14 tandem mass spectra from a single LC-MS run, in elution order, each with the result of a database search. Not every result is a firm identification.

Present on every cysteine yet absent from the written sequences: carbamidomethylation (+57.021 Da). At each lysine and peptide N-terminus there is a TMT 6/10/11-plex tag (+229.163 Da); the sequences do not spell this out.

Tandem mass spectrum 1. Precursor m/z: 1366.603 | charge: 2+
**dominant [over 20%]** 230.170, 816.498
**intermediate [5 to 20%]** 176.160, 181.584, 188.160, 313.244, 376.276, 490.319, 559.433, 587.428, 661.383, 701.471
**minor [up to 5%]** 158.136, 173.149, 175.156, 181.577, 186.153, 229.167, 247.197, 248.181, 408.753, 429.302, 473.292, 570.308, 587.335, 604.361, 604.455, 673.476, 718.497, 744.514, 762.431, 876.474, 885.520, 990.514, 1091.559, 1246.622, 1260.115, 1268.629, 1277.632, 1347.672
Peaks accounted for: 376.276 -> y1, 490.319 -> y2, 604.361 -> y3, 661.383 -> y4, 762.431 -> y5, 876.474 -> y6, 990.514 -> y7, 1091.559 -> y8, 587.428 -> b1, 701.471 -> b2, 816.498 -> b3, 473.292 -> y2-NH3, 587.335 -> y3-NH3, 885.520 -> b4-H3PO4, 1246.622 -> b7-H3PO4, 559.433 -> a1, 673.476 -> a2, 230.170 -> tag ion
Proposed peptide: KNDS[Phospho]SCNES[Phospho]TNNTGNNK at M+1
Match confidence: tentative
Also possible: KNDSS[Phospho]CNES[Phospho]TNNTGNNK at M+1 (doubtful)
Too few site-determining ions to place the modification firmly.
Species: Plasmodium falciparum
Neutral mass: 2731.191 Da (M+1 peak)

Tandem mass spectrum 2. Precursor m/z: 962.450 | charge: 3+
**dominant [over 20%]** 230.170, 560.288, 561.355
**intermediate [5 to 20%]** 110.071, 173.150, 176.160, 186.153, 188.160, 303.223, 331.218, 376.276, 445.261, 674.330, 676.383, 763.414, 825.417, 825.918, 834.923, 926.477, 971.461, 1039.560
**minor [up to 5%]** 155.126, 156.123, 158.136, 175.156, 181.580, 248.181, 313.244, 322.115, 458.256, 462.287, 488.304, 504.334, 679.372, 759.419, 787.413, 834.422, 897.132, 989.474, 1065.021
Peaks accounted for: 376.276 -> y1, 504.334 -> y2, 561.355 -> y3, 676.383 -> y4, 331.218 -> b1, 445.261 -> b2, 560.288 -> b3, 674.330 -> b4, 787.413 -> b5, 989.474 -> b7, 971.461 -> b7-H2O, 834.422 -> b11-H2O++, 834.923 -> b11-NH3++, 303.223 -> a1, 759.419 -> a5, 110.071 -> Imm-H, 230.170 -> tag ion
Proposed peptide: TNDNLSDKSHDIY[Phospho]S[Phospho]N[Deamidated]GQK at M+1
Match confidence: fairly confident
Species: Plasmodium falciparum
Neutral mass: 2884.328 Da (M+1 peak)

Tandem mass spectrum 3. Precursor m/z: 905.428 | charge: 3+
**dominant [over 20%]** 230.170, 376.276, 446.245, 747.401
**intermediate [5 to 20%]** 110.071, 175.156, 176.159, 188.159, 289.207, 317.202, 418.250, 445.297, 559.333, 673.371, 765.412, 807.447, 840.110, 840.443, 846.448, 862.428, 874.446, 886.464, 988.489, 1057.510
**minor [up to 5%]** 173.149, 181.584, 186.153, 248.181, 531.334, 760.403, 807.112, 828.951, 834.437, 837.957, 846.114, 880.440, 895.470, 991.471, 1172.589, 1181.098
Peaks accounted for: 376.276 -> y1, 317.202 -> b1, 446.245 -> b2, 559.333 -> b3, 673.371 -> b4, 760.403 -> b5, 874.446 -> b6, 988.489 -> b7, 445.297 -> y2-H3PO4, 747.401 -> y5-H3PO4, 862.428 -> y6-H3PO4, 991.471 -> y7-H3PO4, 1057.510 -> b8-H3PO4, 828.951 -> b11-H3PO4++, 886.464 -> b12-H3PO4++, 289.207 -> a1, 418.250 -> a2, 531.334 -> a3, 846.448 -> a6, 230.170 -> tag ion
Proposed peptide: SELNSNNS[Phospho]IKEN[Deamidated]GMNS[Phospho]K
Match confidence: fairly confident
Species: Plasmodium falciparum
Neutral mass: 2713.262 Da

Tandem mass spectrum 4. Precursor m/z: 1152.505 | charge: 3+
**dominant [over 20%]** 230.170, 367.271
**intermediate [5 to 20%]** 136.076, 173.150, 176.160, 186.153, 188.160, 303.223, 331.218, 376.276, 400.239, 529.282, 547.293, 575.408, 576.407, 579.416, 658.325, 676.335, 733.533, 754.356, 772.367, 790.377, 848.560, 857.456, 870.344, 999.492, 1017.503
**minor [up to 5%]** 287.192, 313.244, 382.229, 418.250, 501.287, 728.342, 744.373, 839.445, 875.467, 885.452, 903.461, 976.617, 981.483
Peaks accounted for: 376.276 -> y1, 733.533 -> y2, 367.271 -> y2++, 848.560 -> y3, 976.617 -> y4, 331.218 -> b1, 418.250 -> b2, 547.293 -> b3, 676.335 -> b4, 790.377 -> b5, 903.461 -> b6, 1017.503 -> b7, 400.239 -> b2-H2O, 529.282 -> b3-H2O, 658.325 -> b4-H2O, 772.367 -> b5-H2O, 885.452 -> b6-H2O, 999.492 -> b7-H2O, 303.223 -> a1, 875.467 -> a6, 136.076 -> Imm-Y, 230.170 -> tag ion
Proposed peptide: TSEENINYNS[Phospho]NNS[Phospho]NENS[Phospho]VQDKK
Match confidence: doubtful
Also possible: TSEENINY[Phospho]NS[Phospho]NNS[Phospho]NENSVQDKK (doubtful); TSEENINY[Phospho]NSNNS[Phospho]NENS[Phospho]VQDKK (doubtful); TSEENINY[Phospho]NS[Phospho]NNSNENS[Phospho]VQDKK (doubtful)
Too few site-determining ions to place the modification firmly.
Species: Plasmodium falciparum
Neutral mass: 3454.493 Da

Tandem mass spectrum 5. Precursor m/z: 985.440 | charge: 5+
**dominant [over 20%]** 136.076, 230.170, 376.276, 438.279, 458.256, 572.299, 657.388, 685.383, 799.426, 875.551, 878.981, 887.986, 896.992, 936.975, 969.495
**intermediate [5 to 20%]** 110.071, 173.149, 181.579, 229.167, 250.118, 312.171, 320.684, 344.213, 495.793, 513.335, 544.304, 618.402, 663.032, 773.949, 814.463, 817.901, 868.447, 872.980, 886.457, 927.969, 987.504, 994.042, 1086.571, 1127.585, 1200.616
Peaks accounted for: 376.276 -> y1, 618.402 -> y3, 875.551 -> y5, 438.279 -> y5++, 495.793 -> y6++, 994.042 -> y12++, 663.032 -> y12+++, 344.213 -> b1, 458.256 -> b2, 572.299 -> b3, 685.383 -> b4, 799.426 -> b5, 886.457 -> b6, 987.504 -> b7, 1086.571 -> b8, 1200.616 -> b9, 868.447 -> b6-H2O, 969.495 -> b7-H2O, 544.304 -> a3, 657.388 -> a4, 110.071 -> Imm-H, 136.076 -> Imm-Y, 230.170 -> tag ion
Proposed peptide: NNNINSTVNYDNT[Phospho]NTEENIT[Phospho]S[Phospho]DHCNIKDDTRLEK
Match confidence: doubtful
Also possible: NNNINSTVNYDNT[Phospho]NT[Phospho]EENITS[Phospho]DHCNIKDDTRLEK (doubtful); NNNINSTVNYDNTNT[Phospho]EENIT[Phospho]S[Phospho]DHCNIKDDTRLEK (doubtful); NNNINSTVNYDNT[Phospho]NT[Phospho]EENIT[Phospho]SDHCNIKDDTRLEK (doubtful)
Too few site-determining ions to place the modification firmly.
Neutral mass: 4922.164 Da

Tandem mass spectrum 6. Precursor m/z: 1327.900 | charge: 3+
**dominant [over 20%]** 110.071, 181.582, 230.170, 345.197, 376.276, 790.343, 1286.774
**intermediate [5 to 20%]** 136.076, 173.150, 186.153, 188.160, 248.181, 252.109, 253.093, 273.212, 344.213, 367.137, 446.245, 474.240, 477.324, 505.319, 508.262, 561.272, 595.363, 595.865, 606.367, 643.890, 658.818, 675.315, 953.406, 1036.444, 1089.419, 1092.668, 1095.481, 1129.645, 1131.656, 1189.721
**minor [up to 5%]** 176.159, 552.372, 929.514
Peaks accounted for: 376.276 -> y1, 477.324 -> y2, 606.367 -> y3, 1092.668 -> y5, 1189.721 -> y6, 595.363 -> y6++, 1286.774 -> y7, 643.890 -> y7++, 345.197 -> b1, 474.240 -> b2, 561.272 -> b3, 675.315 -> b4, 790.343 -> b5, 953.406 -> b6, 1036.444 -> b7-H3PO4, 446.245 -> a2, 252.109 -> internal HN, 253.093 -> internal DH, 367.137 -> internal DHN, 552.372 -> internal PPK, 110.071 -> Imm-H, 136.076 -> Imm-Y, 230.170 -> tag ion, 595.865 -> y6++ isotope
Proposed peptide: DESNDYT[Phospho]S[Phospho]S[Phospho]EDEFDDHNLIPPKEETK
Match confidence: fairly confident
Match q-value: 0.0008
Species: Plasmodium falciparum
Neutral mass: 3980.678 Da

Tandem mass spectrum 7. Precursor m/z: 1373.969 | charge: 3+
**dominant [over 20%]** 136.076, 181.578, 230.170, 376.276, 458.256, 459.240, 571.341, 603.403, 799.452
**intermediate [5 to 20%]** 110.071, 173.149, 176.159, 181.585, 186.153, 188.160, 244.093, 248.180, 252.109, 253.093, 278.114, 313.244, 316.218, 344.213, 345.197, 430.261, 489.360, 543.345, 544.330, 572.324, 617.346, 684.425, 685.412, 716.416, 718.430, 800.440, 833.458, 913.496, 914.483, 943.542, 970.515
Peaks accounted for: 376.276 -> y1, 489.360 -> y2, 603.403 -> y3, 718.430 -> y4, 833.458 -> y5, 970.515 -> y6, 344.213 -> b1, 458.256 -> b2, 571.341 -> b3, 684.425 -> b4, 799.452 -> b5, 913.496 -> b6, 316.218 -> a1, 430.261 -> a2, 543.345 -> a3, 244.093 -> internal NE, 252.109 -> internal NH, 253.093 -> internal HD, 278.114 -> internal NY, 110.071 -> Imm-H, 136.076 -> Imm-Y, 230.170 -> tag ion
Proposed peptide: NNIIDNYNNYDDINS[Phospho]SNEITIDGLNHDDNIK at M+2
Match confidence: doubtful
Also possible: NNIIDNYNNYDDINSS[Phospho]NEITIDGLNHDDNIK at M+2 (doubtful); NNIIDNYNNYDDINSSNEIT[Phospho]IDGLNHDDNIK at M+2 (doubtful); NNIIDNY[Phospho]NNYDDINSSNEITIDGLNHDDNIK at M+2 (doubtful)
Too few site-determining ions to place the modification firmly.
Neutral mass: 4118.885 Da (M+2 peak)

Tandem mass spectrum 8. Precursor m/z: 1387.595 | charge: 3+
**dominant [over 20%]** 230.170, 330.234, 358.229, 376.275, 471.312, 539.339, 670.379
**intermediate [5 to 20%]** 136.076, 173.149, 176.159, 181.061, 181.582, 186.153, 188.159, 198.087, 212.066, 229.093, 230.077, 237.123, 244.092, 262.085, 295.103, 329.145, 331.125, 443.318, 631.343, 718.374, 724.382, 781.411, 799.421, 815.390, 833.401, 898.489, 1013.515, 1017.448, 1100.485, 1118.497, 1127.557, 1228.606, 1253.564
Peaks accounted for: 376.275 -> y1, 539.339 -> y2, 670.379 -> y3, 799.421 -> y4, 898.489 -> y5, 1013.515 -> y6, 1127.557 -> y7, 1228.606 -> y8, 358.229 -> b1, 471.312 -> b2, 631.343 -> b3, 718.374 -> b4, 833.401 -> b5, 781.411 -> y4-H2O, 815.390 -> b5-H2O, 1017.448 -> b7-H3PO4, 1118.497 -> b8-H3PO4, 330.234 -> a1, 443.318 -> a2, 229.093 -> internal NN, 230.077 -> internal ND, 244.092 -> internal EN, 262.085 -> internal NM[Oxidation], 329.145 -> internal NDV, 331.125 -> internal TND, 136.076 -> Imm-Y, 230.170 -> tag ion
Proposed peptide: QICSDS[Phospho]DTYTYNNM[Oxidation]NNNDVENITNDVEMYK at M+2
Match confidence: leaning
Also possible: QICSDSDT[Phospho]YTYNNM[Oxidation]NNNDVENITNDVEMYK at M+2 (doubtful); QICSDSDTY[Phospho]TYNNM[Oxidation]NNNDVENITNDVEMYK at M+2 (doubtful)
Too few site-determining ions to place the modification firmly.
Species: Plasmodium falciparum
Neutral mass: 4159.763 Da (M+2 peak)

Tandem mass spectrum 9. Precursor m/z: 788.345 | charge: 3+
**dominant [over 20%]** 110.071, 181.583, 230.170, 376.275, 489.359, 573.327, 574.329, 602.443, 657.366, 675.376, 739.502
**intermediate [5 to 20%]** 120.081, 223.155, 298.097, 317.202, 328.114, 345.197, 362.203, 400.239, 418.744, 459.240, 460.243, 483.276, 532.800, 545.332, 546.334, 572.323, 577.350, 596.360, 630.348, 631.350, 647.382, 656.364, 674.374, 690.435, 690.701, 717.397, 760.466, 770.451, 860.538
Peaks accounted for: 376.275 -> y1, 489.359 -> y2, 602.443 -> y3, 739.502 -> y4, 317.202 -> b1, 400.239 -> b2-H3PO4, 110.071 -> Imm-H, 120.081 -> Imm-F, 230.170 -> tag ion
Proposed peptide: ST[Phospho]T[Phospho]LNT[Phospho]DDFCHIIK
Match confidence: fairly confident
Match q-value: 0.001
Species: Plasmodium falciparum
Neutral mass: 2362.013 Da

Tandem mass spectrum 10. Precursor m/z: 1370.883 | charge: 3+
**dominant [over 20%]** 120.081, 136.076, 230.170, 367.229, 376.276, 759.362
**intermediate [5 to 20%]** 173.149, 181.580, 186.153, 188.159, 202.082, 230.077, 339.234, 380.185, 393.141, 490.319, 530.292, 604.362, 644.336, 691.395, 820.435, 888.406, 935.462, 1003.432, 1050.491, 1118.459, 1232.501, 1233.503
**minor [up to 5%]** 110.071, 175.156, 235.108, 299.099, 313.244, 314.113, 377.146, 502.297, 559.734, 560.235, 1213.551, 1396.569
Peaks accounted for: 376.276 -> y1, 490.319 -> y2, 604.362 -> y3, 691.395 -> y4, 820.435 -> y5, 935.462 -> y6, 1050.491 -> y7, 1213.551 -> y8, 367.229 -> b1, 530.292 -> b2, 644.336 -> b3, 759.362 -> b4, 380.185 -> b4++, 888.406 -> b5, 1003.432 -> b6, 1118.459 -> b7, 559.734 -> b7++, 1232.501 -> b8, 339.234 -> a1, 502.297 -> a2, 202.082 -> internal SN, 230.077 -> internal ND, 235.108 -> internal AY, 377.146 -> internal NDF, 393.141 -> internal YND, 110.071 -> Imm-H, 120.081 -> Imm-F, 136.076 -> Imm-Y, 230.170 -> tag ion, 560.235 -> b7++ isotope, 1233.503 -> b8 isotope
Proposed peptide: HYNDEDDNYDSNFYNDFFS[Phospho]NAYDDESNNK at M+1
Match confidence: doubtful
Also possible: HYNDEDDNYDS[Phospho]NFYNDFFSNAYDDESNNK at M+1 (doubtful); HYNDEDDNYDSNFY[Phospho]NDFFSNAYDDESNNK at M+1 (doubtful); HYNDEDDNY[Phospho]DSNFYNDFFSNAYDDESNNK at M+1 (doubtful)
Too few site-determining ions to place the modification firmly.
Species: Plasmodium falciparum
Neutral mass: 4109.627 Da (M+1 peak)

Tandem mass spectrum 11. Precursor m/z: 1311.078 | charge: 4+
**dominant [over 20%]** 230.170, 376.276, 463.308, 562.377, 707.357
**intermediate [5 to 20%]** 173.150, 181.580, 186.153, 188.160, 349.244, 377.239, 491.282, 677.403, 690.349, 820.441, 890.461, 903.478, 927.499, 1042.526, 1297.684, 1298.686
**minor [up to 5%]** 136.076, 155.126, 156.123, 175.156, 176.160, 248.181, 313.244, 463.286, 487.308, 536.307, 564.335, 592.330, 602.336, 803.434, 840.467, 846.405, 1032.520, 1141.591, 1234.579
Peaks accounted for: 376.276 -> y1, 463.308 -> y2, 562.377 -> y3, 677.403 -> y4, 840.467 -> y5, 927.499 -> y6, 1042.526 -> y7, 1141.591 -> y8, 1297.684 -> y10, 377.239 -> b1, 491.282 -> b2, 592.330 -> b3, 707.357 -> b4, 820.441 -> b5, 903.478 -> b6-H3PO4, 1032.520 -> b7-H3PO4, 1234.579 -> b9-H3PO4, 349.244 -> a1, 463.286 -> a2, 564.335 -> a3, 487.308 -> internal EK, 602.336 -> internal DEK, 136.076 -> Imm-Y, 230.170 -> tag ion, 1298.686 -> y10 isotope
Proposed peptide: FNTDLT[Phospho]ESDMDEVDEDEKDEKT[Phospho]IS[Phospho]DDGVVDSYDVSK
Match confidence: tentative
Also possible: FNTDLTES[Phospho]DMDEVDEDEKDEKT[Phospho]IS[Phospho]DDGVVDSYDVSK (doubtful); FNTDLT[Phospho]ES[Phospho]DMDEVDEDEKDEKTIS[Phospho]DDGVVDSYDVSK (doubtful)
Too few site-determining ions to place the modification firmly.
Neutral mass: 5240.283 Da

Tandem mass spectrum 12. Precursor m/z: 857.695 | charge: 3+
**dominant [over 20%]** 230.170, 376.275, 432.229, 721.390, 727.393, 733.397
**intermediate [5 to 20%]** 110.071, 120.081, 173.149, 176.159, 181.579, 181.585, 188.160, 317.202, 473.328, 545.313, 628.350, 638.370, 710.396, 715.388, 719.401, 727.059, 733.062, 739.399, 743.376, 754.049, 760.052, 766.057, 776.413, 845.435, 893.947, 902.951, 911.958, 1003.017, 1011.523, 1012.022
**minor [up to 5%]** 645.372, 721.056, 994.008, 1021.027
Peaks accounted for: 376.275 -> y1, 638.370 -> y3, 317.202 -> b1, 432.229 -> b2, 545.313 -> b3, 628.350 -> b4-H3PO4, 743.376 -> b5-H3PO4, 120.081 -> Imm-F, 230.170 -> tag ion
Proposed peptide: SDLT[Phospho]DFS[Phospho]KSS[Phospho]S[Phospho]FDK
Match confidence: doubtful
Also possible: SDLT[Phospho]DFSKS[Phospho]S[Phospho]S[Phospho]FDK (doubtful); SDLT[Phospho]DFS[Phospho]KS[Phospho]SS[Phospho]FDK (doubtful); SDLT[Phospho]DFS[Phospho]KS[Phospho]S[Phospho]SFDK (doubtful)
Too few site-determining ions to place the modification firmly.
Neutral mass: 2570.063 Da

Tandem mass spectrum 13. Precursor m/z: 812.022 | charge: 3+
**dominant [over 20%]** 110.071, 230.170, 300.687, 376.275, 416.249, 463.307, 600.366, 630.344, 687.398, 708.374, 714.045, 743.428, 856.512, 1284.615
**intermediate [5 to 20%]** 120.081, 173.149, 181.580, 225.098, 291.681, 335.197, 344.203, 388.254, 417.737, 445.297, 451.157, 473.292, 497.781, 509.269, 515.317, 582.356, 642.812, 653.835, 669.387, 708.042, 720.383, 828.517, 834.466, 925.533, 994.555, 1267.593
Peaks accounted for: 376.275 -> y1, 463.307 -> y2, 600.366 -> y3, 300.687 -> y3++, 687.398 -> y4, 344.203 -> y4++, 834.466 -> y5, 417.737 -> y5++, 416.249 -> b1, 515.317 -> b2, 630.344 -> b3, 743.428 -> b4, 856.512 -> b5, 445.297 -> y2-H2O, 582.356 -> y3-H2O, 291.681 -> y3-H2O++, 669.387 -> y4-H2O, 335.197 -> y4-H2O++, 509.269 -> y7-H3PO4++, 925.533 -> b6-H3PO4, 388.254 -> a1, 828.517 -> a5, 225.098 -> internal SH, 110.071 -> Imm-H, 120.081 -> Imm-F, 230.170 -> tag ion
Proposed peptide: WVDLLS[Phospho]S[Phospho]ES[Phospho]NFSHSK
Match confidence: fairly confident
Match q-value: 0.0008
Species: Plasmodium falciparum
Neutral mass: 2433.044 Da

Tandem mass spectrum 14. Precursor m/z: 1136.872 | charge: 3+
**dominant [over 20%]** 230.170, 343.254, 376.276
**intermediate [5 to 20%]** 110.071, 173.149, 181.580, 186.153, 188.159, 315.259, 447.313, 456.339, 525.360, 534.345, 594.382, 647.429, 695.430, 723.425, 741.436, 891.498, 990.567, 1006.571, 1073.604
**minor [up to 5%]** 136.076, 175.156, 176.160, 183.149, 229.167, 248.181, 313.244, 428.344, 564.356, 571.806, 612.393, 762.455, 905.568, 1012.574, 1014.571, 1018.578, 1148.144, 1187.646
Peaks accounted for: none
Proposed peptide: none found
Neutral mass: 3407.594 Da

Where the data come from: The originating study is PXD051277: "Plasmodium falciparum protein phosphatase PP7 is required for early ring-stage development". organism=Plasmodium falciparum 3D7. Sample details: strain: 3D7 DiCre PP7-HA:loxP; material: schizonts (saponin-lysed parasite pellet); medium: RPMI 1640 with Albumax II in human erythrocytes; extract: SMOAC phosphopeptide enrichment, basic reversed-phase fractionation; tmt channels: vehicle (DMSO) vs rapamycin-induced PP7 disruption, 5 each; fraction: fraction 4. Enzyme: trypsin. Instrument and fragmentation method: Orbitrap Eclipse, HCD.